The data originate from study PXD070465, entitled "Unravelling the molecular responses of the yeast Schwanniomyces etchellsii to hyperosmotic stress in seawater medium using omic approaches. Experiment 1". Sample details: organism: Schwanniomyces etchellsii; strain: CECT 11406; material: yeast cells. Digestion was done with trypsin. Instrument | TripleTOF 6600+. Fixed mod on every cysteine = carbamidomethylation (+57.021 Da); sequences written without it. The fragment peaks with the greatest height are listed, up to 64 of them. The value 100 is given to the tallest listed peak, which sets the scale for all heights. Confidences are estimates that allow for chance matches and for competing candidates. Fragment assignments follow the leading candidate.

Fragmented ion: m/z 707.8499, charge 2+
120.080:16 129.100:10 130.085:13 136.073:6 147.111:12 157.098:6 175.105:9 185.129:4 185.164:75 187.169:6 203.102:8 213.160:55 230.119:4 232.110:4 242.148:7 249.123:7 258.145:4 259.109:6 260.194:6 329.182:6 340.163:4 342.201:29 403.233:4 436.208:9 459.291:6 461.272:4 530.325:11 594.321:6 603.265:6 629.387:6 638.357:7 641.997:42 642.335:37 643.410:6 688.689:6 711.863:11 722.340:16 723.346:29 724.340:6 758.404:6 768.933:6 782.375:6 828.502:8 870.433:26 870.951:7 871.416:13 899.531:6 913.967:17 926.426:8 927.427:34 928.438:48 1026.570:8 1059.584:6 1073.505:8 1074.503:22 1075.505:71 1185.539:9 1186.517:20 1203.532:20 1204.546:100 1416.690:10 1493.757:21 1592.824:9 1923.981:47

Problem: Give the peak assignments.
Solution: 185.164: a(2)+, 213.160: b(2)+, 342.201: b(3)+, 120.080: imm. F, 722.340: y(6)+, 130.085: y(1)-NH3+, 147.111: y(1)+, 926.426: y(8)+, 1073.505: y(9)+, 260.194: y(2)+

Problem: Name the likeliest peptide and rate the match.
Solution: LVEFGFSDEMIK (confidence 0.99)

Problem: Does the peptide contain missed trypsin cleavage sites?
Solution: Count: 0.

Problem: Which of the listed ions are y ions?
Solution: y1, y2, y6, y8 and y9.